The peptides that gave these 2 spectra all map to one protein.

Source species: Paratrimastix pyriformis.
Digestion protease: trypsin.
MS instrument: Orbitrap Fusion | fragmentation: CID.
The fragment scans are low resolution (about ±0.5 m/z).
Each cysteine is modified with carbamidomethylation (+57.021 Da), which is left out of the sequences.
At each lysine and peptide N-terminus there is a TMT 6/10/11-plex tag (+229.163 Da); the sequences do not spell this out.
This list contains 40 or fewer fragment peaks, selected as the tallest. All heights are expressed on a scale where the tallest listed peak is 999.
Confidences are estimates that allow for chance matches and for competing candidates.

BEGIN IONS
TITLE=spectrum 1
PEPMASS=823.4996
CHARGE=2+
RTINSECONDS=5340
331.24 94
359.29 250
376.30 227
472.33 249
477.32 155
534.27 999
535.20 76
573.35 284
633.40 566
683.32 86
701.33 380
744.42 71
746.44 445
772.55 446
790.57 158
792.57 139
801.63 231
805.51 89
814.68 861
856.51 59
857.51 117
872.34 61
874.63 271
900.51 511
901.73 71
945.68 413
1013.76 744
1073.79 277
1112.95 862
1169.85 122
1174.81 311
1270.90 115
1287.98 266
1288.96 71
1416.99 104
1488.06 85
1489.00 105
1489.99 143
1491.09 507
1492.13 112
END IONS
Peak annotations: y1 376.30 | y2 477.32 | y3 534.27 | y4 633.40 | y5 746.44 | y6 874.63 | y7 945.68 | y8 1073.79 | y9 1174.81 | y10 1287.98 | b1 359.29 | b2 472.33 | b3 573.35 | b4 701.33 | b5 772.55 | b6 900.51 | b7 1013.76 | b8 1112.95 | b9 1169.85 | y6-H2O 856.51 | y6-NH3 857.51 | b4-H2O 683.32 | a1 331.24 | a5 744.42 | b10 or y10-NH3 1270.90 | precursor-H2O^2 814.68 | y3 isotope 535.20 | y10 isotope 1288.96
First choice: ELTQAQLVGTK
P(correct): 0.99

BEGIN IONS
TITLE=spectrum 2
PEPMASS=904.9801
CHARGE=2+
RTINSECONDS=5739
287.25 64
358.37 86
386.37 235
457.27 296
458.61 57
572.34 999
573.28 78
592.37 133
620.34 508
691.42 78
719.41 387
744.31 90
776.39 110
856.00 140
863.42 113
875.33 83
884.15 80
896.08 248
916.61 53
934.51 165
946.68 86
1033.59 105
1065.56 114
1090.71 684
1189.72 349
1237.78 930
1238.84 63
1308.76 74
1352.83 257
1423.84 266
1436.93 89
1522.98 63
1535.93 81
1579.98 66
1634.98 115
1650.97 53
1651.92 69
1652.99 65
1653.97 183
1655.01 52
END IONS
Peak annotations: y5 572.34 | y7 744.31 | y8 875.33 | y9 946.68 | y10 1033.59 | y11 1090.71 | y12 1189.72 | y13 1352.83 | y14 1423.84 | y15 1522.98 | b1 287.25 | b2 386.37 | b3 457.27 | b4 620.34 | b5 719.41 | b6 776.39 | b7 863.42 | b8 934.51 | b9 1065.56 | b11 1237.78 | b12 1308.76 | b13 1436.93 | b14 1535.93 | b15 1634.98 | b8-H2O 916.61 | a2 358.37 | a4 592.37 | a5 691.42 | precursor-H2O^2 896.08 | y5 isotope 573.28 | b11 isotope 1238.84
First choice: GVAYVGSAMGDAQVVR
P(correct): 0.99

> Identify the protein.
DNA damage-binding protein 1 (PAPYR_6140, A0ABQ8UL21).

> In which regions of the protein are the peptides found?
ELTQAQLVGTK (198-208), GVAYVGSAMGDAQVVR (319-334).

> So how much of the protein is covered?
They account for 27 of the protein's 1175 residues (2%).